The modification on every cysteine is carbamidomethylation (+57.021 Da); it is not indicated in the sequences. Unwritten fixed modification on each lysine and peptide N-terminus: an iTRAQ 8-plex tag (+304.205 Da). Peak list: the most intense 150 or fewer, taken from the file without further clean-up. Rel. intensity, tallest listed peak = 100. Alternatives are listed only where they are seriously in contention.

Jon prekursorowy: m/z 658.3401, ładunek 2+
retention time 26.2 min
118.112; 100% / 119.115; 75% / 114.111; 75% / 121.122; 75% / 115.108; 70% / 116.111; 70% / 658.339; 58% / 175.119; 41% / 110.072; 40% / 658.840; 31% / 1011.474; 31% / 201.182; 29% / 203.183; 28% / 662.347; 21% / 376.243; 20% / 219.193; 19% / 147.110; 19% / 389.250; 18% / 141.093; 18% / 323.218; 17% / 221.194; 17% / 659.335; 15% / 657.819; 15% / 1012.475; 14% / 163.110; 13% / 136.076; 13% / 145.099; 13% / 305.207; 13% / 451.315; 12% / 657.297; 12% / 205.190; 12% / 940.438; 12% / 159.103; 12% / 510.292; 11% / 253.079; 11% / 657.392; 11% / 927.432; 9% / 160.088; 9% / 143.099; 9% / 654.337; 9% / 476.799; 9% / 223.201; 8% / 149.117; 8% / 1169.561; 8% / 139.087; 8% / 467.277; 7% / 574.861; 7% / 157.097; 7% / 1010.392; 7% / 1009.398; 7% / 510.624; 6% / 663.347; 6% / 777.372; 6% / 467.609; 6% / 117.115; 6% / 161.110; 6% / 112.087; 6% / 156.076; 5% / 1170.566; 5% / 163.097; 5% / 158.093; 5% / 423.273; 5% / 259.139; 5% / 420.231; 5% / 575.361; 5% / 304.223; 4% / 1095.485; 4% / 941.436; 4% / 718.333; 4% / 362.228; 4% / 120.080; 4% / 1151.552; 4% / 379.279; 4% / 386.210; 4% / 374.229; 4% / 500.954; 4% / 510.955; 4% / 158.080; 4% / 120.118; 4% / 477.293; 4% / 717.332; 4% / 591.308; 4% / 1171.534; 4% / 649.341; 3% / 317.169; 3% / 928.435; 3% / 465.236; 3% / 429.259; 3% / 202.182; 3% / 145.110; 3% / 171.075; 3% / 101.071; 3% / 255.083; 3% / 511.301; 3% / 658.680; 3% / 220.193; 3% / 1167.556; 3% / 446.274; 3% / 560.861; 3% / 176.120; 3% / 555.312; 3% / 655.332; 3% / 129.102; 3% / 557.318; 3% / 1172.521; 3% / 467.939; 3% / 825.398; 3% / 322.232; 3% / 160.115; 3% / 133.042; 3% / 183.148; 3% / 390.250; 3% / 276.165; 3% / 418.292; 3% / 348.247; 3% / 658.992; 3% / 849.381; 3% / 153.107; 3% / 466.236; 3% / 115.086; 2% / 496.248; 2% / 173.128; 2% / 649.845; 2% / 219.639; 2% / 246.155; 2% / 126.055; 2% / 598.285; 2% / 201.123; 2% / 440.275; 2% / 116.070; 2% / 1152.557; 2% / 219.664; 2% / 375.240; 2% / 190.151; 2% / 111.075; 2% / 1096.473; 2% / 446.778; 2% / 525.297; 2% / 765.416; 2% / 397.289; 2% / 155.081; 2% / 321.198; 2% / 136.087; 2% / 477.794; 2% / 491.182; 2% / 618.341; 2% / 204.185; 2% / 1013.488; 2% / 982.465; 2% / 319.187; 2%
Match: AYDASDITR (very high, 99%)
Mods: only the fixed ones; Calculated monoisotopic mass: 1314.6722 Da; Precursor mass error: -5.0 ppm; Intensity explained: 51%; Cleavages seen: 7 of 8; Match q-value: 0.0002
Fragment assignments: immonium R-NH3 112.087, reporter ion 114.111, reporter ion 115.108, reporter ion 116.111, reporter ion 117.115, reporter ion 118.112, reporter ion 119.115, reporter ion 120.118, reporter ion 121.122, immonium Y 136.076, y1-NH3 158.093, y1 175.119, y1 13C 176.120, y2-NH3 259.139, y2 276.165, b1 376.243, y3 389.250, y3 13C 390.250, y5 591.308, prec-H2O++ 649.341, prec-H2O++ 13C 649.845, b3 654.337, prec++ 658.339, prec++ 13C 658.840, y6 662.347, y6 13C 663.347, y7 777.372, b6 927.432, b6 13C 928.435, y8 940.438, y8 13C 941.436

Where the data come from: The material is from Penaeus vannamei. Sample conditions: material: hepatopancreas; treatment: white spot syndrome virus infection; time: 12 h post infection. Digest: trypsin. The measurements were made on Q Exactive HF.